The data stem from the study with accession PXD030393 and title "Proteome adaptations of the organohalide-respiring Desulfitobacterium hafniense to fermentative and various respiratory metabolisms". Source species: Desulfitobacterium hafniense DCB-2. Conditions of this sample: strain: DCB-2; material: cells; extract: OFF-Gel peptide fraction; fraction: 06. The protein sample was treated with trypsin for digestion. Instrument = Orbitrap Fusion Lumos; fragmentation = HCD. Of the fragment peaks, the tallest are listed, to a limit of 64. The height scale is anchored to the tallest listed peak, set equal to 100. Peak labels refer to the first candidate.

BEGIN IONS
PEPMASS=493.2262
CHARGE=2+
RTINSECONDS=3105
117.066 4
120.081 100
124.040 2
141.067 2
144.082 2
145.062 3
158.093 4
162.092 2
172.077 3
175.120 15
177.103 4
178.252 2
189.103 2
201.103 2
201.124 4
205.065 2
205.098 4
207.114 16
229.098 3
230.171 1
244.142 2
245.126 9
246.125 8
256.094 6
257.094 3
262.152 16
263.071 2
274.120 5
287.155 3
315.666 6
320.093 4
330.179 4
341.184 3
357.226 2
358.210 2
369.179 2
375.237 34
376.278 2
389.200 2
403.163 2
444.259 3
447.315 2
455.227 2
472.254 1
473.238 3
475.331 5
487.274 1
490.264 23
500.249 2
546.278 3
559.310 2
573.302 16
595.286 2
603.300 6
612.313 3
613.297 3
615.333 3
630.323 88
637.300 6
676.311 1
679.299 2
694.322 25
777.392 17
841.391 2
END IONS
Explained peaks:
ion	m/z
y1	175.120
y2	262.152
y3	375.237
y4	490.264
y5	637.300
y6	694.322
y7	841.391
b2	145.062
y1-NH3	158.093
y2-H2O	244.142
y2-NH3	245.126
y3-H2O	357.226
y3-NH3	358.210
y4-H2O	472.254
y4-NH3	473.238
y5-CH4SO	573.302
y6-CH4SO	630.323
y6-H2O	676.311
y7-CH4SO	777.392
b3-H2O	274.120
a2	117.066
internal-FG-CO	177.103
internal-IS	201.124
internal-GM[+15.9949]	205.065
internal-FG	205.098
internal-M[+15.9949]D	263.071
internal-GM[+15.9949]D	320.093
Imm-F	120.081
Leading candidate: GSFGM[+15.9949]DISR (99%)
Mods: oxidation on M5 | Elemental formula: C40H64N12O15S | Matched intensity: 78% | Bond coverage: 7 of 8 | Protein: Nucleoside diphosphate kinase (ndk, B8FZD1) | Protein's organism: Desulfitobacterium hafniense | Residues whose order the peaks leave open: G1-S2